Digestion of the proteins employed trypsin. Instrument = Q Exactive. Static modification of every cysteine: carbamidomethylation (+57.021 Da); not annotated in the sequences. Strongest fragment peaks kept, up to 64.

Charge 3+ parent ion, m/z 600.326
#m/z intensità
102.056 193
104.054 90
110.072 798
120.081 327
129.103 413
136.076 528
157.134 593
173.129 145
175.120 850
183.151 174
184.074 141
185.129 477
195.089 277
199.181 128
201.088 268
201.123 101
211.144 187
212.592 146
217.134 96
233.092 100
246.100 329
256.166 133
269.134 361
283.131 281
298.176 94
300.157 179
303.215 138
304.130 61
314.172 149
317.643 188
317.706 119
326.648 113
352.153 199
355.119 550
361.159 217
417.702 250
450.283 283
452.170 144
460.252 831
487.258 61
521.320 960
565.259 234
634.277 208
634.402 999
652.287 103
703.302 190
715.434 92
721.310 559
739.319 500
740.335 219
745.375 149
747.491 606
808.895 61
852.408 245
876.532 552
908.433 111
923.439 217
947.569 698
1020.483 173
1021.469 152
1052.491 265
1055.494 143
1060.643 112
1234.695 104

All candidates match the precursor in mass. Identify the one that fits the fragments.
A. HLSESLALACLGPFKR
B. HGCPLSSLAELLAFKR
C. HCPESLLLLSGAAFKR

B, that is, HGCPLSSLAELLAFKR. How many b and y ions match? 3 for A, 21 for B and 4 for C.

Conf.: 99%
Annotated peaks:
175.120,y1
303.215,y2
450.283,y3
521.320,y4
634.402,y5
317.706,y5++
747.491,y6
876.532,y7
947.569,y8
1060.643,y9
195.089,b2
355.119,b3
452.170,b4
565.259,b5
283.131,b5++
652.287,b6
326.648,b6++
739.319,b7
852.408,b8
923.439,b9
1052.491,b10
217.134,y3-NH3++
634.277,b6-H2O
317.643,b6-H2O++
721.310,b7-H2O
361.159,b7-H2O++
417.702,b8-H2O++
157.134,int. LA-CO
173.129,int. LS-CO
183.151,int. PL-CO
185.129,int. LA
201.088,int. AE
201.123,int. LS
211.144,int. PL
298.176,int. PLS
314.172,int. LAE
102.056,E immonium
110.072,H immonium
120.081,F immonium